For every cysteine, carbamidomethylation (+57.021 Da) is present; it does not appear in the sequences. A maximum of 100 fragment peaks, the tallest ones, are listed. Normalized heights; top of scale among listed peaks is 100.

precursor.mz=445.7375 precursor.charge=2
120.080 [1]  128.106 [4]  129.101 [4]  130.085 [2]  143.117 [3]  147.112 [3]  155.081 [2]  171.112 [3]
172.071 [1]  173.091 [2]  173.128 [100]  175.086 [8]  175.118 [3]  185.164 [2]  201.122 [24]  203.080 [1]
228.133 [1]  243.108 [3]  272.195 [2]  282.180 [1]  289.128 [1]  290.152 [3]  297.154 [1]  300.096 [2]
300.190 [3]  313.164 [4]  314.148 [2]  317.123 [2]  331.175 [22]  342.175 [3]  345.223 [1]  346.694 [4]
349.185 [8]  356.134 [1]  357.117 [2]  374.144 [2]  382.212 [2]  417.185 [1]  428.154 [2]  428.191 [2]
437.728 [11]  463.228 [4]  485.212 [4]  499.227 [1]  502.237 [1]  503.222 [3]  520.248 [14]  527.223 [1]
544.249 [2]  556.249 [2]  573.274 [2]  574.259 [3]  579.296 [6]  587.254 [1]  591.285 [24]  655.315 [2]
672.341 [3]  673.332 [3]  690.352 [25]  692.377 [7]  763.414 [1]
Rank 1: SIVAGNW(ox)K
Probability: 90%
Calculated monoisotopic mass: 889.4658 Da; Mass error: -6.0 ppm; Explained intensity: 74%; Cleavages seen: 6 of 7; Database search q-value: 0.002; Protein match: Triosephosphate isomerase (tpiA, A5FE44); Taxon: Flavobacterium johnsoniae; Observed mass: 889.460 Da; Stretches of unproven order: S1-I2
Fragment matches: y1-H2O 129.101; y1-NH3 130.085; internal-VA-CO 143.117; y1 147.112; internal-VA 171.112; internal-GN 172.071; a2 173.128; b2 201.122; internal-VAG 228.133; internal-AGN 243.108; a3 272.195; b3-H2O 282.180; internal-NW(ox)-CO 289.128; b3 300.190; internal-NW(ox) 317.123; y2-H2O 331.175; internal-VAGN 342.175; y2 349.185; internal-GNW(ox) 374.144; y3 463.228; y4-H2O 502.237; y4-NH3 503.222; y4 520.248; y5-NH3 574.259; y5 591.285; y6-NH3 673.332; y6 690.352

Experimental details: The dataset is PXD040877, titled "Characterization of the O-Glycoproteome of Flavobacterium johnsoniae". The sample material stems from Flavobacterium johnsoniae UW101. Conditions of this sample: strain: UW101; material: soluble fraction; extract: SDS-PAGE gel bands, trypsin digest. The proteins were cleaved with trypsin. Instrument = Orbitrap Fusion Lumos.